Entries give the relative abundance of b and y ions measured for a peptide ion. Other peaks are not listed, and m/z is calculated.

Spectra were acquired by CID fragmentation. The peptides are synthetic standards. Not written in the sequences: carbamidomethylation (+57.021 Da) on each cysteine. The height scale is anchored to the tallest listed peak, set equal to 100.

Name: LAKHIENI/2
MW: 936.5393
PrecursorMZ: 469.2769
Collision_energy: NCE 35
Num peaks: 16
185.128 7 b2+
225.645 2 b4++
246.145 20 y2+
313.223 3 b3+
346.708 3 b6++
375.187 11 y3+
377.216 17 y6++
403.730 54 b7++
412.735 100 y7++
488.271 3 y4+
563.366 26 b5+
625.330 18 y5+
692.409 43 b6+
753.425 29 y6+
806.452 9 b7+
824.462 18 y7+

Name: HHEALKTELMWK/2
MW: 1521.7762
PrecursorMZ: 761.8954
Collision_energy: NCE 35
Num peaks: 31
275.125 24 b2+
333.192 10 y2+
358.696 1 b6++
404.168 5 b3+
409.219 2 b7++
464.233 6 y3+
468.255 1 y7++
473.741 2 b8++
475.205 5 b4+
524.797 1 y8++
530.283 2 b9++
560.315 4 y9++
577.317 14 y4+
588.289 14 b5+
595.803 5 b10++
624.836 3 y10++
688.843 30 b11++
693.366 100 y11++
706.359 6 y5+
716.384 12 b6+
807.407 14 y6+
817.432 2 b7+
935.502 12 y7+
946.474 9 b8+
1048.586 9 y8+
1059.558 9 b9+
1119.623 23 y9+
1190.599 17 b10+
1248.666 47 y10+
1376.678 3 b11+
1385.725 4 y11+

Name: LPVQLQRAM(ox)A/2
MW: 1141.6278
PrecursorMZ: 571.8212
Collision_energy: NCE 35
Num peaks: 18
211.144 6 b2+
237.090 6 y2+
308.127 6 y3+
310.213 6 b3+
438.271 12 b4+
453.780 6 b8++
464.229 16 y4+
466.753 6 y8++
515.279 100 y9++
527.297 53 b9++
551.355 28 b5+
592.287 22 y5+
679.414 12 b6+
705.371 41 y6+
833.430 31 y7+
835.515 12 b7+
906.552 9 b8+
932.498 16 y8+

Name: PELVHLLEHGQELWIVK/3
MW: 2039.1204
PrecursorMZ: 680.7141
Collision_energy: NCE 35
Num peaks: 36
227.103 14 b2+
246.181 4 y2+
288.661 1 b5++
340.187 21 b3+
345.203 2 b6++
359.265 5 y3+
401.745 3 b7++
439.255 11 b4+
466.266 3 b8++
534.795 14 b9++
545.345 14 y4+
555.309 27 y9++
563.306 6 b10++
576.314 11 b5+
619.830 5 y10++
627.336 11 b11++
658.429 12 y5+
689.398 4 b6+
691.857 11 b12++
732.914 25 y12++
748.399 20 b13++
787.471 8 y6+
801.444 88 y13++
802.482 28 b7+
841.438 39 b14++
850.978 55 y14++
897.981 39 b15++
907.520 100 y15++
915.530 7 y7+
931.525 13 b8+
947.515 20 b16++
972.551 57 y8+
1068.584 2 b9+
1109.610 7 y9+
1238.653 4 y10+
1351.737 3 y11+

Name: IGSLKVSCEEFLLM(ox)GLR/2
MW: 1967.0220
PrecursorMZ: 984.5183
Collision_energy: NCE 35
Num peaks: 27
345.224 5 y3+
371.229 5 b4+
492.260 5 y4+
499.324 8 b5+
598.392 30 b6+
605.344 10 y5+
685.424 8 b7+
718.428 10 y6+
799.407 20 y13++
845.455 8 b8+
855.950 12 y14++
865.496 18 y7+
899.466 12 y15++
927.976 8 y16++
974.498 10 b9+
994.539 10 y8+
1103.540 12 b10+
1123.582 12 y9+
1250.609 8 b11+
1283.612 20 y10+
1363.693 10 b12+
1370.644 100 y11+
1469.713 50 y12+
1476.777 10 b13+
1597.808 5 y13+
1623.812 5 b14+
1793.918 5 b16+

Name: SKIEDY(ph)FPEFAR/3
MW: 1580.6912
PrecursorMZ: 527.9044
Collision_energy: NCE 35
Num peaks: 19
216.134 1 b2+
246.156 1 y2+
310.164 100 y5++
383.698 8 y6++
393.224 16 y3+
408.662 4 b6++
458.261 1 b4+
482.197 21 b7++
505.213 2 y7++
522.267 13 y4+
562.726 1 y8++
573.288 1 b5+
595.244 9 b9++
619.320 70 y5+
668.779 2 b10++
683.789 1 y10++
704.297 1 b11++
816.318 37 b6+
963.386 39 b7+

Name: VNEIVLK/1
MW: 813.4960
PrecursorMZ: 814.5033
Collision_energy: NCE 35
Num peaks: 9
260.197 9 y2+
343.161 39 b3+
359.265 39 y3+
456.245 100 b4+
472.349 37 y4+
555.314 69 b5+
601.392 14 y5+
668.398 33 b6+
715.435 4 y6+

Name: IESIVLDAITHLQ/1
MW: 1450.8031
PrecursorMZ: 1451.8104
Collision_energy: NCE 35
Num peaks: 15
498.267 6 y4+
611.351 3 y5+
682.388 10 y6+
770.429 1 b7+
797.415 4 y7+
841.467 6 b8+
910.499 5 y8+
954.551 4 b9+
1009.568 4 y9+
1055.598 3 b10+
1122.652 1 y10+
1192.657 37 b11+
1209.684 9 y11+
1305.741 100 b12+
1338.726 2 y12+

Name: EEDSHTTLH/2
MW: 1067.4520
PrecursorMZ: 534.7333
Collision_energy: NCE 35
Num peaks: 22
156.077 56 y1+
236.132 4 y4++
259.092 9 b2+
269.161 17 y2+
304.661 19 y5++
348.177 47 y6++
370.208 32 y3+
374.119 3 b3+
400.656 1 b7++
405.691 66 y7++
457.199 7 b8++
461.151 30 b4+
470.212 25 y8++
471.256 100 y4+
598.210 20 b5+
608.315 42 y5+
695.347 34 y6+
699.258 14 b6+
800.306 9 b7+
810.374 56 y7+
913.390 67 b8+
939.417 1 y8+

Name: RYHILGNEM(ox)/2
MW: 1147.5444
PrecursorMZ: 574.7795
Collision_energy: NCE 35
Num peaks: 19
166.053 7 y1+
285.661 3 b4++
295.096 12 y2+
320.172 11 b2+
370.714 3 b6++
409.139 11 y3+
415.197 1 y7++
427.735 18 b7++
457.231 29 b3+
466.160 37 y4+
492.257 46 b8++
496.729 2 y8++
570.315 8 b4+
683.399 100 b5+
692.328 16 y6+
740.420 16 b6+
829.387 9 y7+
854.463 20 b7+
983.506 24 b8+

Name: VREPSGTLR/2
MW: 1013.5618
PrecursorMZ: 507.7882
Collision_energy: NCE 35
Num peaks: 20
175.119 27 y1+
256.177 24 b2+
267.156 1 y5++
288.203 22 y2+
313.666 7 b6++
315.682 6 y6++
380.203 8 y7++
385.219 34 b3+
389.251 6 y3+
420.732 3 b8++
446.272 10 y4+
458.254 15 y8++
482.272 6 b4+
533.304 8 y5+
569.304 6 b5+
626.326 7 b6+
630.357 100 y6+
727.373 19 b7+
759.400 63 y7+
840.457 35 b8+